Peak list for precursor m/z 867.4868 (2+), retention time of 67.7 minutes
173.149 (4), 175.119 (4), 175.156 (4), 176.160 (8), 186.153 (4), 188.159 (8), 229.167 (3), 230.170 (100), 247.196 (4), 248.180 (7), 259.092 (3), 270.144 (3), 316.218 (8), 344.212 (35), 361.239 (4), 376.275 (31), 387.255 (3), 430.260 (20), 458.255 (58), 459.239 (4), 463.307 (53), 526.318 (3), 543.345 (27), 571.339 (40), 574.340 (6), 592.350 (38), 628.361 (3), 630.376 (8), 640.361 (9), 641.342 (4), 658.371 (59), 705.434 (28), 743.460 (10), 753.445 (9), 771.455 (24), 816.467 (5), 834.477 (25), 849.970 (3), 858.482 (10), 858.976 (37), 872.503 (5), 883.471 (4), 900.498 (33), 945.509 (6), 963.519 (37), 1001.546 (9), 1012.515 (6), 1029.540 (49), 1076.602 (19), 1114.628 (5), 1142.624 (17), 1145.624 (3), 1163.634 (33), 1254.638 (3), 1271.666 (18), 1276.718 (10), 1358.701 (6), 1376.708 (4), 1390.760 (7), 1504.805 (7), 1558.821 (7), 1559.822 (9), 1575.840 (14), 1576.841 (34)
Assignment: (tmt)-NNLSIEEIESK(tmt) (prob. 99%)
Mods: a TMT 6/10/11-plex tag on the N-terminus and a TMT 6/10/11-plex tag on K11; Formula: C69[13C]8H130N16[15N]2O26; Calculated monoisotopic mass: 1732.9613 Da; Intensity explained: 86%; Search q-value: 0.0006; Protein's organism: Drosophila melanogaster; Measured neutral mass: 1732.959 Da
Fragment matches: tag ion = 230.17, int(EE) = 259.09, a_1 = 316.22, b_1 = 344.21, y_1 = 376.28, a_2 = 430.26, b_2 = 458.26, y_2 = 463.31, a_3 = 543.35, b_3 = 571.34, y_3-18 = 574.34, y_3 = 592.35, a_4 = 630.38, b_4-18 = 640.36, b_4-17 = 641.34, b_4 = 658.37, y_4 = 705.43, a_5 = 743.46, b_5-18 = 753.45, b_5 = 771.46, y_5-18 = 816.47, y_5 = 834.48, precursor-18^2 = 858.48, precursor-17^2 = 858.98, a_6 = 872.50, b_6-17 = 883.47, b_6 = 900.50, y_6-18 = 945.51, y_6 = 963.52, a_7 = 1001.55, b_7-17 = 1012.52, b_7 = 1029.54, y_7 = 1076.60, a_8 = 1114.63, b_8 = 1142.62, y_8-18 = 1145.62, y_8 = 1163.63, b_9-17 = 1254.64, b_9 = 1271.67, y_9 = 1276.72, b_10 = 1358.70, y_10 = 1390.76

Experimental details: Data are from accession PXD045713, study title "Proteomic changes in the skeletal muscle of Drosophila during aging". Species of origin: Drosophila melanogaster. Digestion was done with trypsin. Data were collected with HCD fragmentation on Orbitrap Fusion.